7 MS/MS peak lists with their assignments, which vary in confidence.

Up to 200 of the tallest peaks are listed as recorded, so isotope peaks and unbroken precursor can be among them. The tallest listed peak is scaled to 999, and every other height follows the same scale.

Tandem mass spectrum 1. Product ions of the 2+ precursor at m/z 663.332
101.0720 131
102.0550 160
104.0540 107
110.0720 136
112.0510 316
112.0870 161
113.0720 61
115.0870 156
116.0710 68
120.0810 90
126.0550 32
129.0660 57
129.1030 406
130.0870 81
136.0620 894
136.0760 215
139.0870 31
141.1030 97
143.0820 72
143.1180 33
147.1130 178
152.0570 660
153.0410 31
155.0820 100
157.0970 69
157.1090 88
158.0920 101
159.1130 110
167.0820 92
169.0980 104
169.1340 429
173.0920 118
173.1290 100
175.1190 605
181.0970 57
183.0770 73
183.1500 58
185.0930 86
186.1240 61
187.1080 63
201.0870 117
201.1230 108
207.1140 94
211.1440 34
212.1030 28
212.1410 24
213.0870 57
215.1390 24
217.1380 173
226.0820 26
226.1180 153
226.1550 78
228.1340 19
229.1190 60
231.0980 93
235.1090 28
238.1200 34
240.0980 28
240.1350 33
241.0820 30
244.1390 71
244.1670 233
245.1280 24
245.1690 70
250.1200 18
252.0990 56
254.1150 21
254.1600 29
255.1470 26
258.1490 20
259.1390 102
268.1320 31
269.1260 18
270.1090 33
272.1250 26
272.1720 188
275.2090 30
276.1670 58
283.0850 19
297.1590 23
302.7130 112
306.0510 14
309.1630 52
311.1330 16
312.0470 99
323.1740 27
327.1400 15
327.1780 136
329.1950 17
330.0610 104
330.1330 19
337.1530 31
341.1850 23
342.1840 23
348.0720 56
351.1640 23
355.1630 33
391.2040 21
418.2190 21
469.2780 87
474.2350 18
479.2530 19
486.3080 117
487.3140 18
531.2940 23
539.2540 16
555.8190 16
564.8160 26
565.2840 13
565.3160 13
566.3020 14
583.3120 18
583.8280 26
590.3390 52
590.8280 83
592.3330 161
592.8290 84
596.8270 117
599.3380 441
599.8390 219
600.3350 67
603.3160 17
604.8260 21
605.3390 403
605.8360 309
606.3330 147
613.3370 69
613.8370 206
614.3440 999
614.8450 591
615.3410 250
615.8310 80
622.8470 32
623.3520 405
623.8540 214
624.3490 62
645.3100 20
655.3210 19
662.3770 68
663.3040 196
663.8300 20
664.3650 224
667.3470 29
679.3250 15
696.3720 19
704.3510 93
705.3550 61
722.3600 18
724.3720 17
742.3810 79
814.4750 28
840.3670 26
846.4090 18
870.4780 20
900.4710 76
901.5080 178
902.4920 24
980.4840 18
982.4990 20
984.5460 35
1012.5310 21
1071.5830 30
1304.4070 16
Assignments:
ion	m/z
y1 +R	175.1190
y2 +T	276.1670
y4 +PI	486.3080
y7 +SQL	814.4750
y8 +S	901.5080
b2 +RS	244.1390
b7	840.3670
y1-H2O	157.1090
y1-NH3	158.0920
y2-NH3	259.1390
y4-NH3	469.2780
y9-H3PO4	984.5460
y10-H3PO4	1071.5830
b3-H3PO4	327.1780
b7-H3PO4	742.3810
parent-H3PO4(2+)	614.3440
imm. Q	101.0720
imm. R-NH3	112.0870
y4 isotope	487.3140
parent-H3PO4(2+) isotope	614.8450
parent-H3PO4(2+) 2nd isotope	615.3410
Best candidate: RST(+79.97)SSQLPITR
How sure: 0.95

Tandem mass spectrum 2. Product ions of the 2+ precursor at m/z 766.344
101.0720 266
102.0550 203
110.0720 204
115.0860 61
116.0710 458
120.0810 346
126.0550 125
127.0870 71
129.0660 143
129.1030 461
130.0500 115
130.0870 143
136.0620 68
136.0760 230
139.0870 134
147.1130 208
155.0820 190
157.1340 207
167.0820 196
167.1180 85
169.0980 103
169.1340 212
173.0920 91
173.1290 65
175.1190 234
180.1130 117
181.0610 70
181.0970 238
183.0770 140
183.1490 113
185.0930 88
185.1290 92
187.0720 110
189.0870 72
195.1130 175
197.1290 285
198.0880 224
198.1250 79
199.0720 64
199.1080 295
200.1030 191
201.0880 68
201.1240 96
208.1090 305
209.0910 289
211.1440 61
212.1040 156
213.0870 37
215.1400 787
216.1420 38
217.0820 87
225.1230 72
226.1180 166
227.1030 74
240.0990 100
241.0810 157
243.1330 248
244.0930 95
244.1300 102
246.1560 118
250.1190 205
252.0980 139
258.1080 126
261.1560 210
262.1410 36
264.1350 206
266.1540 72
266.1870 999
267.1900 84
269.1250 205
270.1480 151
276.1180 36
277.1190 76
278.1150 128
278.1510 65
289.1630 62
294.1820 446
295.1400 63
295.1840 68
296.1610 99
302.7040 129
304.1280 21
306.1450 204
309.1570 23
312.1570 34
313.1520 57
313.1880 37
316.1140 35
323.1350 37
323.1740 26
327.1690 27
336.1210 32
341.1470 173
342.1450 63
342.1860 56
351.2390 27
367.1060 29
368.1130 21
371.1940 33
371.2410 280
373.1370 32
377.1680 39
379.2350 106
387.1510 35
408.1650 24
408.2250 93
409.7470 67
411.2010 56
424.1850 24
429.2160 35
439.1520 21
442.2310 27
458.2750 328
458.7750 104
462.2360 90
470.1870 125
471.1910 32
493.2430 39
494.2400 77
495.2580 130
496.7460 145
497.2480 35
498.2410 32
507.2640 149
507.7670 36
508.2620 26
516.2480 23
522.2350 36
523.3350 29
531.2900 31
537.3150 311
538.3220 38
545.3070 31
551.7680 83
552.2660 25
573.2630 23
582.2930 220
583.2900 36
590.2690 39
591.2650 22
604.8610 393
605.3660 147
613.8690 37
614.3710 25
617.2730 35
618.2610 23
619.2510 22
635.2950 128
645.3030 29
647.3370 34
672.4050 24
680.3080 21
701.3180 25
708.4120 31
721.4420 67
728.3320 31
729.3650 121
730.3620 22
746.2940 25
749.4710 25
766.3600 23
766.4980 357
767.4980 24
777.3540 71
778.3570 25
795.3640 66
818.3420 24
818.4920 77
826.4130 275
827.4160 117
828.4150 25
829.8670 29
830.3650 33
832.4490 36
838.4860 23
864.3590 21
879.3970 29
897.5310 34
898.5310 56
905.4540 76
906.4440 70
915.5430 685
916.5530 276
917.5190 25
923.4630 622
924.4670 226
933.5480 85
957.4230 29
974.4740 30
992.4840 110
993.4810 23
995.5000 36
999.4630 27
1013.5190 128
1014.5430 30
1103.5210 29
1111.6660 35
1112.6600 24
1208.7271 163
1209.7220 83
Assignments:
ion	m/z
y1 +K	147.1130
y2 +N	261.1560
y3 +F	408.2250
y4 +S	495.2580
y5 +S	582.2930
y6 +F	729.3650
y7 +P	826.4130
y8 +P	923.4630
y8(2+)	462.2360
b2 +EI	243.1330
b4 +AQ	442.2310
y1-H2O	129.1030
y1-NH3	130.0870
y2-NH3	244.1300
y8-H2O	905.4540
y8-NH3	906.4440
y9-H3PO4	992.4840
y9-H3PO4(2+)	496.7460
b2-H2O	225.1230
b3-H2O	296.1610
a1	102.0550
a2	215.1400
int IAQ	313.1880
int PPFS	429.2160
int PPFSS	516.2480
int PFSSFN	680.3080
imm. Q	101.0720
imm. F	120.0810
a2 isotope	216.1420
y9-H3PO4(2+) isotope	497.2480
y6 isotope	730.3620
y7 isotope	827.4160
y7 2nd isotope	828.4150
y8 isotope	924.4670
y9-H3PO4 isotope	993.4810
Best candidate: EIAQS(+79.97)PPFSSFNK
How sure: 0.99

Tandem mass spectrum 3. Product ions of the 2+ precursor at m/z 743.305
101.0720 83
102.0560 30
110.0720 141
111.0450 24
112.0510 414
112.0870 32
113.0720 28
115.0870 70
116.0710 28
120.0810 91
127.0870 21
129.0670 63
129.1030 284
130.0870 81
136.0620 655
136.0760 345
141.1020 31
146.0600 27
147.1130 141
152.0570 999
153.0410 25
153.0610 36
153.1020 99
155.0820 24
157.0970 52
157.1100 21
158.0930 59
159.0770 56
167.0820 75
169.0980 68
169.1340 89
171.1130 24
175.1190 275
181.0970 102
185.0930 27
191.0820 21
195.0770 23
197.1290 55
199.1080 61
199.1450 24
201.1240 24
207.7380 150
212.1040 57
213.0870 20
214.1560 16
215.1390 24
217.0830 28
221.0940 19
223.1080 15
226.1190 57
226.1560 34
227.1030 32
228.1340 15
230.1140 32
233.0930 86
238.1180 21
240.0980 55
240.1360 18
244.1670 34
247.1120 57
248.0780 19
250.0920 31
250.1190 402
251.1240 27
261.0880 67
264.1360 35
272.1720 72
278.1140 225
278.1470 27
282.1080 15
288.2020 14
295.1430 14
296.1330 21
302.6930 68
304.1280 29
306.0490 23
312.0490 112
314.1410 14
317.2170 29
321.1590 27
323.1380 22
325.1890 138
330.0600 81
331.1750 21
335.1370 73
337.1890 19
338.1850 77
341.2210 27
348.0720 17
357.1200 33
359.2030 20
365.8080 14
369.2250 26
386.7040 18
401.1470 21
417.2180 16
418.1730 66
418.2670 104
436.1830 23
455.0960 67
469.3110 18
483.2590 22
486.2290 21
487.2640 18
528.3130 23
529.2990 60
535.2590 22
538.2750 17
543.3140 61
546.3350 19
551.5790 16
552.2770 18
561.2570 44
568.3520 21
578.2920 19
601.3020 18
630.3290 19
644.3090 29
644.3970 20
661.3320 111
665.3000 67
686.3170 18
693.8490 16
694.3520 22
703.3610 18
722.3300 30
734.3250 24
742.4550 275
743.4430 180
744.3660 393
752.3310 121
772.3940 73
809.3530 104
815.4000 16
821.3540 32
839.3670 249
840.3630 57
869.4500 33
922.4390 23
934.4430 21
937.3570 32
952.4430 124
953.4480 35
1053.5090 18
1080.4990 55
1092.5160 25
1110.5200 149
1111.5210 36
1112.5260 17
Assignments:
ion	m/z
y1 +R	175.1190
b2 +NY	278.1140
b3 +G	335.1370
b4 +T	436.1830
y1-H2O	157.1100
y1-NH3	158.0930
y3-H3PO4	331.1750
y7-H3PO4	665.3000
y8-H3PO4	752.3310
y9-H3PO4	839.3670
y10-H3PO4	952.4430
y12-H3PO4	1110.5200
b2-NH3	261.0880
b4-H2O	418.1730
a2	250.1190
imm. R-NH3	112.0870
imm. Y	136.0760
a2 isotope	251.1240
y9-H3PO4 isotope	840.3630
y10-H3PO4 isotope	953.4480
y12-H3PO4 isotope	1111.5210
y12-H3PO4 2nd isotope	1112.5260
Best candidate: NYGTLSSGGGYSS(+79.97)R
How sure: 0.55
Lower-ranked matches: NYGTLSSGGGYS(+79.97)SR, probability 0.35; NYGTLSS(+79.97)GGGYSSR, probability 0.05

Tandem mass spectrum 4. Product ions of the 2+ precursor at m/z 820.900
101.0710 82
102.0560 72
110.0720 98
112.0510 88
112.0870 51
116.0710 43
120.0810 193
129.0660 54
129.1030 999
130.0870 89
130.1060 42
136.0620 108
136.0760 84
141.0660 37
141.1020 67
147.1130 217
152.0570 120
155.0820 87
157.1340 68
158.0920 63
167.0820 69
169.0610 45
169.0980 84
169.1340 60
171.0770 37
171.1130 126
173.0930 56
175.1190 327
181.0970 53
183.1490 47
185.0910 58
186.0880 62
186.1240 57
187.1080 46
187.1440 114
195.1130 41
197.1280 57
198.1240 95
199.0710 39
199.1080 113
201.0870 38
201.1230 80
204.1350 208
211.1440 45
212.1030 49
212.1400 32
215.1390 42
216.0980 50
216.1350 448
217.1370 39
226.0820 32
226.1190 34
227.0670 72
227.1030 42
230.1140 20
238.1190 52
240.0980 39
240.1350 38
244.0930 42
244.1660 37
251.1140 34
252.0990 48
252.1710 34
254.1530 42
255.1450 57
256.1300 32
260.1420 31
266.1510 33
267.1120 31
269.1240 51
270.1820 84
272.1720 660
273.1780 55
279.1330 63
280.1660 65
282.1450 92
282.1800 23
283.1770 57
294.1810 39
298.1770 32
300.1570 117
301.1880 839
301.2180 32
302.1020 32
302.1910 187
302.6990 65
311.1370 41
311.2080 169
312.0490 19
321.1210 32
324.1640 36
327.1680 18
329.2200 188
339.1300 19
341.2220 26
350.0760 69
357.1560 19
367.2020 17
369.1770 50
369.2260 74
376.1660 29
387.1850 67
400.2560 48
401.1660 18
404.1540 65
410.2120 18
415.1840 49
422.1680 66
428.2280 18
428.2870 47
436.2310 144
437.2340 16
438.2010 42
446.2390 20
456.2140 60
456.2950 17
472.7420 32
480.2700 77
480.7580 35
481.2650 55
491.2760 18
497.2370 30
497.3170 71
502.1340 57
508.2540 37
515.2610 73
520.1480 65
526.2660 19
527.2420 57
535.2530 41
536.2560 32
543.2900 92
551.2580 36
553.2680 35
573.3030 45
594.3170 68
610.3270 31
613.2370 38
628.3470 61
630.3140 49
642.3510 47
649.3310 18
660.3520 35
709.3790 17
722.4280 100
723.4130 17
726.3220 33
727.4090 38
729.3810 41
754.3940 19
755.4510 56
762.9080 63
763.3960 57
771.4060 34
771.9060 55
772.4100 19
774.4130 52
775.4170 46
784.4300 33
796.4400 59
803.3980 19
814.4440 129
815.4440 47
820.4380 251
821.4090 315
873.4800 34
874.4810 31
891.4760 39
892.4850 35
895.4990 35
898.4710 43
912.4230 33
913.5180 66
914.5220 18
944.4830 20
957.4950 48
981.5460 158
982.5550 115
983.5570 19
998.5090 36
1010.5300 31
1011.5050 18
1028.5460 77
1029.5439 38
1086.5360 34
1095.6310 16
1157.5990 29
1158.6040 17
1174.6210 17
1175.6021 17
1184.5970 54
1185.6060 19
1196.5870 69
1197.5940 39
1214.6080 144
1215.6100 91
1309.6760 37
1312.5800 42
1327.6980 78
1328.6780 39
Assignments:
ion	m/z
y1 +R	175.1190
y2 +P	272.1720
y5 +SSS(+79.97)	613.2370
y6 +I	726.3220
y8 +SV	912.4230
y12	1312.5800
b2 +SK	216.1350
b3 +I	329.2200
b6 +GED	630.3140
b7 +V	729.3810
y1-NH3	158.0920
y2-NH3	255.1450
y4-H3PO4	428.2280
y5-H3PO4	515.2610
y6-H3PO4	628.3470
y7-H3PO4	727.4090
y8-H3PO4	814.4440
y9-H3PO4	913.5180
y9-H2O(2+)	497.2370
y12-H3PO4	1214.6080
y13-H3PO4	1327.6980
b2-H2O	198.1240
b2-NH3	199.1080
b3-H2O	311.2080
parent-H3PO4(2+)	771.9060
int IGE-H2O	282.1450
int IGE	300.1570
int GEDV	401.1660
int IGED	415.1840
imm. E	102.0560
imm. R-NH3	112.0870
b2 isotope	217.1370
y2 isotope	273.1780
parent-H3PO4(2+) isotope	772.4100
y8-H3PO4 isotope	815.4440
y9-H3PO4 isotope	914.5220
y12-H3PO4 isotope	1215.6100
Best candidate: SKIGEDVSVISSS(+79.97)PR
How sure: 0.85
Lower-ranked matches: SKIGEDVSVIS(+79.97)SSPR, probability 0.05; SKIGEDVSVISS(+79.97)SPR, probability 0.05

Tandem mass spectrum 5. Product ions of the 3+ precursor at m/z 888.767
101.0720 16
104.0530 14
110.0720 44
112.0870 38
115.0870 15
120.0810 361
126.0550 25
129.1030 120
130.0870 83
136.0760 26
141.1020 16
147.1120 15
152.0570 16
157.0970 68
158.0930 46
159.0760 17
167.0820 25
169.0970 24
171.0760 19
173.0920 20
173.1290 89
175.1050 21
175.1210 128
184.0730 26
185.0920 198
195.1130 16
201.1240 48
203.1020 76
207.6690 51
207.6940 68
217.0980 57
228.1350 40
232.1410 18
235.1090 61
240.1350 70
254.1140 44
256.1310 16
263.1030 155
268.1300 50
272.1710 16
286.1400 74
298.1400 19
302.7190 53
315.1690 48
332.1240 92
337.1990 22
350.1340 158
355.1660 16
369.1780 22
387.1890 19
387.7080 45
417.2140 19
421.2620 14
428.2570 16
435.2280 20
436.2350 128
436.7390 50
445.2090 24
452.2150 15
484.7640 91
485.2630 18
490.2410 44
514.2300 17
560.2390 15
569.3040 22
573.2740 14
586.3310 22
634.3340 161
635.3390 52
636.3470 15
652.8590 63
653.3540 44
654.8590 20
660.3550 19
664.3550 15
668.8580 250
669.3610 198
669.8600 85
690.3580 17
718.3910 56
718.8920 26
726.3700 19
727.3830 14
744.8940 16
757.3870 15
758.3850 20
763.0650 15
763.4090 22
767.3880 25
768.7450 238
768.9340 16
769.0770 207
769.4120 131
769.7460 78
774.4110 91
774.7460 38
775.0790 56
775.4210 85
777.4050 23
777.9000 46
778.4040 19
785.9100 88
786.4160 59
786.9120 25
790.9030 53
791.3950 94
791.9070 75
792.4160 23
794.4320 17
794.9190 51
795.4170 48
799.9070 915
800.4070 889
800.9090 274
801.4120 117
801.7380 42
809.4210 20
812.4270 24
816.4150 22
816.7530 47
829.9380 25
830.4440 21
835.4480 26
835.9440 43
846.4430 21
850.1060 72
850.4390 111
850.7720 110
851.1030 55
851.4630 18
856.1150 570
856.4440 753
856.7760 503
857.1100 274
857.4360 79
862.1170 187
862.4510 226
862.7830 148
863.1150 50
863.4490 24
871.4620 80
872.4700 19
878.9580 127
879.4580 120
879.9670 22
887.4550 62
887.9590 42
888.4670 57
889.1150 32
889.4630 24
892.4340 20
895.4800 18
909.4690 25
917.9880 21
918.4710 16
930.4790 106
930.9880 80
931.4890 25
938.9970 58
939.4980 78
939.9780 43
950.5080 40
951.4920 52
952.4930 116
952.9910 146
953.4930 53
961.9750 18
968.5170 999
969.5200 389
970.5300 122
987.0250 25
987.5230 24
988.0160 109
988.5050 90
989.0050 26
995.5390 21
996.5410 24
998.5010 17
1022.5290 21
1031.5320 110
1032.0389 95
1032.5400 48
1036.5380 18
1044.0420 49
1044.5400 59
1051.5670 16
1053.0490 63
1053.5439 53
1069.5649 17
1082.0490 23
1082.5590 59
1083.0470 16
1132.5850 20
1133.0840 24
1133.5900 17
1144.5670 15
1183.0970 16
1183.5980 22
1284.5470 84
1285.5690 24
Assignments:
ion	m/z
y1 +R	175.1210
y2 +G	232.1410
y8	774.4110
y8(2+)	387.7080
y9 +P	871.4620
y9(2+)	436.2350
y10 +P	968.5170
y10(2+)	484.7640
b2 +FD	263.1030
b3 +S	350.1340
b14(2+)	758.3850
y1-NH3	158.0930
y8-NH3	757.3870
y10-H2O	950.5080
y10-NH3	951.4920
y13-H3PO4(2+)	652.8590
y18-H3PO4(2+)	895.4800
y19-H3PO4(2+)	938.9970
y20-H3PO4(2+)	995.5390
b3-H2O	332.1240
b4-H2O	445.2090
b5-NH3	560.2390
b15-H3PO4(2+)	799.9070
a2	235.1090
parent-H3PO4(3+)	856.1150
int PS-CO	157.0970
int SA	159.0760
int PS-H2O	167.0820
int SL-CO	173.1290
int PS	185.0920
int PP	195.1130
int SL	201.1240
int LN	228.1350
int SLN	315.1690
int PPSS	369.1780
imm. R-NH3	112.0870
imm. F	120.0810
y9(2+) isotope	436.7390
y10(2+) isotope	485.2630
y8 isotope	775.4210
b15-H3PO4(2+) isotope	800.4070
b15-H3PO4(2+) 2nd isotope	800.9090
b15-H3PO4(2+) 3rd isotope	801.4120
parent-H3PO4(3+) isotope	856.4440
parent-H3PO4(3+) 2nd isotope	856.7760
parent-H3PO4(3+) 3rd isotope	857.1100
y9 isotope	872.4700
y19-H3PO4(2+) isotope	939.4980
y10 isotope	969.5200
y10 2nd isotope	970.5300
Best candidate: FDSLNLSNAGSRPRT(+79.97)PPPSSSALGR
How sure: 0.90

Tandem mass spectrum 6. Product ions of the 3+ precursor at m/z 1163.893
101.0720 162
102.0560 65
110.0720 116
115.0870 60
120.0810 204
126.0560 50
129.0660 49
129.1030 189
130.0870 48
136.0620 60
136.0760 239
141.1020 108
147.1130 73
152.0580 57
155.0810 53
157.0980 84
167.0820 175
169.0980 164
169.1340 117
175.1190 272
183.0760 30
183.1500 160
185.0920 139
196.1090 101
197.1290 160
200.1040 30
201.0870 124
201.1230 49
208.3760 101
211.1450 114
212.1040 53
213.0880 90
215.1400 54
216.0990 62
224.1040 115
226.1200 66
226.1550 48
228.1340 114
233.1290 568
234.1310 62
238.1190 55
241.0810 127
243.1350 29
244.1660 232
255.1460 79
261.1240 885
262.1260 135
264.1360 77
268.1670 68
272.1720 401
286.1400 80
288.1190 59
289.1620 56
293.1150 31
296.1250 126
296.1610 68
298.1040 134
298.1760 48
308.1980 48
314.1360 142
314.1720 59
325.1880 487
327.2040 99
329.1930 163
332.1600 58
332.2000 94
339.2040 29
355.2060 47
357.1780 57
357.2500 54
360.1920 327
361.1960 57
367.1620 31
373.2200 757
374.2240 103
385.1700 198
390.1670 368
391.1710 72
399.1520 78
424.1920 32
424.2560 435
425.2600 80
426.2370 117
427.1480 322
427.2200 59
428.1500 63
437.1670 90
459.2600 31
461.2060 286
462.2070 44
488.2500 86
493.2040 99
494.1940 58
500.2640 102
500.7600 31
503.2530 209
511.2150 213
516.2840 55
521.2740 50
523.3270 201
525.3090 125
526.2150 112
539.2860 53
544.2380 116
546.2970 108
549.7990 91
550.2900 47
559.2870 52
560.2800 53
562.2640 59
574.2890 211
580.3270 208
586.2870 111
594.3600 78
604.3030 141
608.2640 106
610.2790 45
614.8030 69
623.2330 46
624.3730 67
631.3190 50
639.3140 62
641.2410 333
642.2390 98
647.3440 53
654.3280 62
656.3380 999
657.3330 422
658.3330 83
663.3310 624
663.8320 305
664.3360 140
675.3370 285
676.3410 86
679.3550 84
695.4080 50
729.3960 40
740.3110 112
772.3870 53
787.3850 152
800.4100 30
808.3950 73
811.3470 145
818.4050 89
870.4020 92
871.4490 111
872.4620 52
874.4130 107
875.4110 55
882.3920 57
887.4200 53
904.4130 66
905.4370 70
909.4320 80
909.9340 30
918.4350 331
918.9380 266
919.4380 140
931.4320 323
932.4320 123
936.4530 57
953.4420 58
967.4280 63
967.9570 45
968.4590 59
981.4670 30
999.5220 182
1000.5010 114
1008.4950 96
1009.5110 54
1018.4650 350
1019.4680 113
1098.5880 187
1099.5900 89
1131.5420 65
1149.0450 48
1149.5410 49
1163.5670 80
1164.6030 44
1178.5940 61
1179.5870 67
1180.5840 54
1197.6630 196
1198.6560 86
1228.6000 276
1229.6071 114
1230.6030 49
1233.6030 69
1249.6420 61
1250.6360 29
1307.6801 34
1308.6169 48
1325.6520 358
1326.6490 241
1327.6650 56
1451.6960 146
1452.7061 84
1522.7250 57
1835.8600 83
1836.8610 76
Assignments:
ion	m/z
y1 +R	175.1190
y2 +P	272.1720
y3 +T	373.2200
y4 +D	488.2500
y5 +A	559.2870
y6 +P	656.3380
y7 +M	787.3850
y8 +S	874.4130
y9 +G	931.4320
y10 +S	1018.4650
y11 +L	1131.5420
y12 +P	1228.6000
y12(2+)	614.8030
y13 +P	1325.6520
y13(2+)	663.3310
y19(2+)	967.4280
b2 +AP	169.0980
b3 +Y	332.1600
b4 +E	461.2060
b5 +I	574.2890
b6 +T	675.3370
b7 +P	772.3870
b8 +V	871.4490
b9 +Q	999.5220
b10 +V	1098.5880
b11 +V	1197.6630
y2-NH3	255.1460
y3-H2O	355.2060
y6-NH3	639.3140
y13-NH3	1308.6169
y13-H2O(2+)	654.3280
y15-H3PO4	1451.6960
y16-H3PO4	1522.7250
y19-H3PO4	1835.8600
y19-H3PO4(2+)	918.4350
y20-H3PO4(2+)	967.9570
b6-H2O	657.3330
a2	141.1020
a5	546.2970
a6	647.3440
int AG	129.0660
int PS-CO	157.0980
int PS-H2O	167.0820
int PV-CO	169.1340
int EA-H2O	183.0760
int PL-CO	183.1500
int PS	185.0920
int PV	197.1290
int EA	201.0870
int LS	201.1230
int PL	211.1450
int IT	215.1400
int VQ	228.1340
int PY-CO	233.1290
int EI	243.1350
int PY	261.1240
int SEA	288.1190
int YE	293.1150
int PSE-H2O	296.1250
int TPV	298.1760
int PPL	308.1980
int PSE	314.1360
int PVQ	325.1880
int VQV	327.2040
int VPY	360.1920
int PSEA	385.1700
int PYE	390.1670
int PVQV	424.2560
int TPVQ	426.2370
int VVPY	459.2600
int PYEI	503.2530
int PVQVV	523.3270
int PPLSGS	539.2860
int PYEIT	604.3030
imm. Q	101.0720
imm. E	102.0560
imm. Y	136.0760
int PY-CO isotope	234.1310
int PY isotope	262.1260
int VPY isotope	361.1960
y3 isotope	374.2240
int PYE isotope	391.1710
int PVQV isotope	425.2600
b4 isotope	462.2070
b6-H2O isotope	658.3330
y13(2+) isotope	663.8320
y13(2+) 2nd isotope	664.3360
b6 isotope	676.3410
y8 isotope	875.4110
y19-H3PO4(2+) isotope	918.9380
y19-H3PO4(2+) 2nd isotope	919.4380
y9 isotope	932.4320
y20-H3PO4(2+) isotope	968.4590
y10 isotope	1019.4680
b10 isotope	1099.5900
b11 isotope	1198.6560
y12 isotope	1229.6071
y12 2nd isotope	1230.6030
y13 isotope	1326.6490
y15-H3PO4 isotope	1452.7061
y19-H3PO4 isotope	1836.8610
Best candidate: APYEITPVQVVPYVPSEAGS(+79.97)PPLSGSMPADTPR
How sure: 0.90
Lower-ranked matches: APYEITPVQVVPYVPS(+79.97)EAGSPPLSGSMPADTPR, probability 0.05

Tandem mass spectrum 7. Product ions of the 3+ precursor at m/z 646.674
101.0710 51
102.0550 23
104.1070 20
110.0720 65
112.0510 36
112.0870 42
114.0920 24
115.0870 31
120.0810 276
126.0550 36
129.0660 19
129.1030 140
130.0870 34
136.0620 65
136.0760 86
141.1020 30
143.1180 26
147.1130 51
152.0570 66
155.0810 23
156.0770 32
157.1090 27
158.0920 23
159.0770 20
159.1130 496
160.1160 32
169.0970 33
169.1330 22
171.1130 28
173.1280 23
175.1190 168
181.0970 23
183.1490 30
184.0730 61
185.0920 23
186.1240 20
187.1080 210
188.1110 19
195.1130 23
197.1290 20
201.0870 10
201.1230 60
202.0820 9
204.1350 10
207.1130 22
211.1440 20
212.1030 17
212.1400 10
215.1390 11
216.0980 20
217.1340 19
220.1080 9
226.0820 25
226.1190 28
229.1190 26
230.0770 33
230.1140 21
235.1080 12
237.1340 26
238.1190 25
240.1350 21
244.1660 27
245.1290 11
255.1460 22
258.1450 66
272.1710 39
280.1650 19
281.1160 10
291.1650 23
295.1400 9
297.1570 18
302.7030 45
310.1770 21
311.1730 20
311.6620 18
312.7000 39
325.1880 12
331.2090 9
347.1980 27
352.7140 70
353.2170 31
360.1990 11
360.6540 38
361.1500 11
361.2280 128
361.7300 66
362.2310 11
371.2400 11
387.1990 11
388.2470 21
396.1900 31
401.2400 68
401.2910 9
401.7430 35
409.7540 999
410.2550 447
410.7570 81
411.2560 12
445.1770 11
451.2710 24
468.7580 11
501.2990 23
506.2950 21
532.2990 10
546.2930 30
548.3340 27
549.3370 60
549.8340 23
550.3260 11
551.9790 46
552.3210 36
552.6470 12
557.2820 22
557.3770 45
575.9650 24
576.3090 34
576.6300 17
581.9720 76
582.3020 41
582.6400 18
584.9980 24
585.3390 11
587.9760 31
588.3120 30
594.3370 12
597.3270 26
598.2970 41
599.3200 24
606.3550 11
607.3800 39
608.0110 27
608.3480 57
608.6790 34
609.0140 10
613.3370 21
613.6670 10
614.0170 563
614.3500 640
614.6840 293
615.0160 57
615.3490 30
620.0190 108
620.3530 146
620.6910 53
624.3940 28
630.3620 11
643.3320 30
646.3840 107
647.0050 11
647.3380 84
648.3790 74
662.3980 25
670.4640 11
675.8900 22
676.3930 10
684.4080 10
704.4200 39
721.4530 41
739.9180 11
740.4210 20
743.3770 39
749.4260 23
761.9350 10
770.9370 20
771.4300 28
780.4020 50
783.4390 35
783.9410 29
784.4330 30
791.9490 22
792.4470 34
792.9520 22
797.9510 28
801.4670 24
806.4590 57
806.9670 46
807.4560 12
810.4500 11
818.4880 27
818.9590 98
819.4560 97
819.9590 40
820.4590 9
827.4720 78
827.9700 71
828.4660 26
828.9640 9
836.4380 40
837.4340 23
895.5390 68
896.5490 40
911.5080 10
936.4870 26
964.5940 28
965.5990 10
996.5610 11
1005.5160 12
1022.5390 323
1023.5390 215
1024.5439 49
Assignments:
ion	m/z
y1 +R	175.1190
y2 +P	272.1710
y3 +V	371.2400
y3(2+)	186.1240
y5 +PR	624.3940
y5(2+)	312.7000
y6 +P	721.4530
y6(2+)	361.2280
y7 +P	818.4880
y7(2+)	409.7540
b2 +SV	187.1080
b3 +A	258.1450
b7	743.3770
y1-H2O	157.1090
y1-NH3	158.0920
y2-NH3	255.1460
y6-NH3	704.4200
y6-NH3(2+)	352.7140
y7-NH3	801.4670
y7-NH3(2+)	401.2400
y8-H3PO4(2+)	451.2710
y10-H3PO4(2+)	549.3370
y12-H3PO4(2+)	684.4080
y14-H3PO4(2+)	791.9490
y15-H3PO4(2+)	827.4720
b2-H2O	169.0970
b3-H2O	240.1350
b10-H3PO4	1022.5390
a2	159.1130
parent-H3PO4(3+)	614.0170
int VA-CO	143.1180
int AS	159.0770
int PV-CO	169.1330
int VA	171.1130
int PP	195.1130
int PV	197.1290
int SQ	216.0980
imm. Q	101.0710
imm. R-NH3	112.0870
a2 isotope	160.1160
b2 isotope	188.1110
y6-NH3(2+) isotope	353.2170
y6(2+) isotope	361.7300
y6(2+) 2nd isotope	362.2310
y7-NH3(2+) isotope	401.7430
y7(2+) isotope	410.2550
y7(2+) 2nd isotope	410.7570
y7(2+) 3rd isotope	411.2560
y10-H3PO4(2+) isotope	549.8340
parent-H3PO4(3+) isotope	614.3500
parent-H3PO4(3+) 2nd isotope	614.6840
parent-H3PO4(3+) 3rd isotope	615.0160
y14-H3PO4(2+) isotope	792.4470
y14-H3PO4(2+) 2nd isotope	792.9520
y15-H3PO4(2+) isotope	827.9700
y15-H3PO4(2+) 2nd isotope	828.4660
y15-H3PO4(2+) 3rd isotope	828.9640
b10-H3PO4 isotope	1023.5390
b10-H3PO4 2nd isotope	1024.5439
Best candidate: SVASQNRPVT(+79.97)PPPRVPR
How sure: 0.99

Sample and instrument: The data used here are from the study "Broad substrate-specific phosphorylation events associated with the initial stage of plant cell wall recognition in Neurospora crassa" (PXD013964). Derived from Neurospora crassa. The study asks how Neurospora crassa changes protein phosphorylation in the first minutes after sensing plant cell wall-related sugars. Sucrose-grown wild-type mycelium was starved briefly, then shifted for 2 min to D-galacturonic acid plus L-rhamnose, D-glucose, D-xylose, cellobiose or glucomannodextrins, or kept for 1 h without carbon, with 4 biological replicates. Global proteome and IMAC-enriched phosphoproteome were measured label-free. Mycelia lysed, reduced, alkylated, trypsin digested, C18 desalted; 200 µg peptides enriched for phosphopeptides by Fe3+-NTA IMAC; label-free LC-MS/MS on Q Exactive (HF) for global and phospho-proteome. Digested with trypsin.